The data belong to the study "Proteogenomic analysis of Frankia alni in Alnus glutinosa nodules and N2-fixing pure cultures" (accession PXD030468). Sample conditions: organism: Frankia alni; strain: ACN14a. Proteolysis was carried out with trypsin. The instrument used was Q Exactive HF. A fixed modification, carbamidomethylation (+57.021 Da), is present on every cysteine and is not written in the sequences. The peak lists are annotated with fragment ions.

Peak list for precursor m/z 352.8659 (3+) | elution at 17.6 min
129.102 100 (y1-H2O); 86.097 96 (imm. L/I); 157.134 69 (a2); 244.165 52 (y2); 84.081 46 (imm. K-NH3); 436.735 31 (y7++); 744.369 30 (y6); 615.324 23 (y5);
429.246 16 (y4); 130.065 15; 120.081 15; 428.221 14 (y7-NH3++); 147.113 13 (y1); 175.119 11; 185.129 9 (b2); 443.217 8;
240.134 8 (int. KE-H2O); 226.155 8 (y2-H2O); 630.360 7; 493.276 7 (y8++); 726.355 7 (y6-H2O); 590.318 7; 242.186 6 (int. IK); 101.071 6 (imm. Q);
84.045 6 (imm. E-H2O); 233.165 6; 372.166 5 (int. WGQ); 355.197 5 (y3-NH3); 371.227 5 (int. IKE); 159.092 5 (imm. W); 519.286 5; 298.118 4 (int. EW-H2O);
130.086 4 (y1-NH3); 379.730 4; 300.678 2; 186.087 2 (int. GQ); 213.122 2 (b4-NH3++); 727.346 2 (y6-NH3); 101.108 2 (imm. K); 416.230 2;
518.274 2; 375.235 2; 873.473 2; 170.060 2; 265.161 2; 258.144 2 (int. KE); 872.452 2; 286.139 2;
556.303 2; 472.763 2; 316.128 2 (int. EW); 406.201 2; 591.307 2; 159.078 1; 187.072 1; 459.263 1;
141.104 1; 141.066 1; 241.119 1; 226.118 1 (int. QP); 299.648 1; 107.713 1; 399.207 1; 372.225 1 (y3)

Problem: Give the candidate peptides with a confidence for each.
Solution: AIKEWGQPK
Match probability: 99%
Runners-up: none in contention

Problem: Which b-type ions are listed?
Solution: b2.

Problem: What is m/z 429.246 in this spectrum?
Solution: Peak m/z 429.246 -> y4: the last 4 residues (GQPK), charge 1+.

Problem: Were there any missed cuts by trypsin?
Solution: The chain stayed uncut after K3, which makes 1.

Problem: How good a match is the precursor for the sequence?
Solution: theoretical_mz=352.8661; error=-0.5 ppm.